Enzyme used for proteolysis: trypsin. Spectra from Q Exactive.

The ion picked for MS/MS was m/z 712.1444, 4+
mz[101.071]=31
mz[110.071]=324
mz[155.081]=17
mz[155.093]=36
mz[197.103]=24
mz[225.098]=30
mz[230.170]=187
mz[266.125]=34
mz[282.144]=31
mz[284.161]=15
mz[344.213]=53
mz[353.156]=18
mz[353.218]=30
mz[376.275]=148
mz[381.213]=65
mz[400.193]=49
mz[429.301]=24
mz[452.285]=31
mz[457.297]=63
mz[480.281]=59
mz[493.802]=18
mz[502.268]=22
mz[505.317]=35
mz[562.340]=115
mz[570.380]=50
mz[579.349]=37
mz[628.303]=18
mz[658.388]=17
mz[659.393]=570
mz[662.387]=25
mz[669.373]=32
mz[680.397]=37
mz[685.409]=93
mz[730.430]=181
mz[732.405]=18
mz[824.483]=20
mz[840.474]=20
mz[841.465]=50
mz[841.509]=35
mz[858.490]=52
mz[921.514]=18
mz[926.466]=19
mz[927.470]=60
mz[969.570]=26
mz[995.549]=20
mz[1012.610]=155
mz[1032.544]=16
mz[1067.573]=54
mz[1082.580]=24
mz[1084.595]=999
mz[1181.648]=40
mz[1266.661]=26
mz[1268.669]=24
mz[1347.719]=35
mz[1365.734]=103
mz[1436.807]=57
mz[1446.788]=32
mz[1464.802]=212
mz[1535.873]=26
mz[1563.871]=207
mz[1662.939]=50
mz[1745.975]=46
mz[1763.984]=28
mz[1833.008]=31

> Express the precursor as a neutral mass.
2844.548 Da, found by subtracting 1.00728 from the m/z and multiplying the difference by 4.

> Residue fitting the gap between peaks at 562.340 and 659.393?
Difference 97.053, in line with proline (P) (residue mass 97.053).

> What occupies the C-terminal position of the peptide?
K, that is, lysine.

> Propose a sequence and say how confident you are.
#1 [+229.1629]-NILDRQDPPSVVVTSHQAPGEK[+229.1629] - 0.99

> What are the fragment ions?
{"immonium Q": 101.071, "immonium H": 110.071, "PG internal": 155.081, "SH-CO internal": 197.103, "SH internal": 225.098, "intact tag": 230.170, "HQ internal": 266.125, "PPS internal": 282.144, "PSV internal": 284.161, "b1": 344.213, "SHQ internal": 353.156, "y1": 376.275, "PPSV internal": 381.213, "DRQ internal": 400.193, "a2": 429.301, "b2": 457.297, "PPSVV internal": 480.281, "y2": 505.317, "y3": 562.340, "b3": 570.380, "PPSVVV internal": 579.349, "y4": 659.393, "b4": 685.409, "y5": 730.430, "y12-NH3++": 732.405, "b5-NH3": 824.483, "y6-H2O": 840.474, "y6-NH3": 841.465, "b5": 841.509, "y6": 858.490, "b6": 969.570, "y7": 995.549, "b7-NH3": 1067.573, "y8": 1082.580, "b7": 1084.595, "b8": 1181.648, "b10-H2O": 1347.719, "b10": 1365.734, "a11": 1436.807, "b11-H2O": 1446.788, "b11": 1464.802, "a12": 1535.873, "b12": 1563.871, "b13": 1662.939, "b14-H2O": 1745.975, "b14": 1763.984, "b15-H2O": 1833.008}